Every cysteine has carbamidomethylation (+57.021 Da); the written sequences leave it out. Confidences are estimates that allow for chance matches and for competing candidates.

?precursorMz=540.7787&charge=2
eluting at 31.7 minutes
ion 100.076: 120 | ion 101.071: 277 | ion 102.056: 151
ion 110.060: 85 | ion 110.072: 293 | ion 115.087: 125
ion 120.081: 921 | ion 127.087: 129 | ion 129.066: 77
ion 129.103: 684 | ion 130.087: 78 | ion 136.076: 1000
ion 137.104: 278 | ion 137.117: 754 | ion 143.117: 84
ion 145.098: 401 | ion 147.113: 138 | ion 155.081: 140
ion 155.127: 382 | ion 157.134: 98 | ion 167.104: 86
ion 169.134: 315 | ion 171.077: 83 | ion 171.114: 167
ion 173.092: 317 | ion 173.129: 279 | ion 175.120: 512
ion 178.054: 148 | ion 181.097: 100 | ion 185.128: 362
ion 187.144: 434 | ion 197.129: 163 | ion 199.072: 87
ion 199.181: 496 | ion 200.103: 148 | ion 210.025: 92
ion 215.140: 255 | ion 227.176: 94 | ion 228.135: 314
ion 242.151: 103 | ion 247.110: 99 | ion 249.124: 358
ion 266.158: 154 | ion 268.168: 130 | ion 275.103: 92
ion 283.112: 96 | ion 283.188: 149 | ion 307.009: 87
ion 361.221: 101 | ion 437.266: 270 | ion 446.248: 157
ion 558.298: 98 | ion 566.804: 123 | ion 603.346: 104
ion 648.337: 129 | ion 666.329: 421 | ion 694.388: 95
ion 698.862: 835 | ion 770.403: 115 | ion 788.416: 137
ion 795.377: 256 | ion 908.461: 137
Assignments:
* 155.127 = y1 +K(+8)
* 283.188 = y2 +Q
* 446.248 = y3 +Y
* 666.329 = y5 +GY
* 795.377 = y6 +E
* 908.461 = y7 +I
* 173.092 = b2 +AT
* 137.117 = y1-H2O
* 266.158 = y2-NH3
* 155.081 = b2-H2O
* 268.168 = b3-H2O
* 145.098 = a2
* 101.071 = Imm-Q
* 102.056 = Imm-E
* 136.076 = Imm-Y
Shortlist:
1. ATIEGYYQK(+8) - 99%
Mods: a heavy SILAC label on K9
Chemical formula: C43[13C]6H73N9[15N]2O16
Error: +4.6 ppm
Backbone bonds with an ion: 6 of 8
Protein match: Phosphoacetylglucosamine mutase (PGM3, O95394)
Protein positions: 178-186
Measured neutral mass: 1079.543 Da
Residues whose order the peaks leave open: A1-T2, G5-Y6

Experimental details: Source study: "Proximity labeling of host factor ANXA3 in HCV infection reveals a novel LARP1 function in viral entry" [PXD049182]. Conditions of this sample: organism: Homo sapiens; hepatitis C virus; strain: Huh7.5; material: cell lysate streptavidin pull-down; extract: biotinylated proteins, streptavidin enrichment, in-gel trypsin digest. The sample was digested using trypsin. Instrument: Q Exactive (fragmentation by HCD).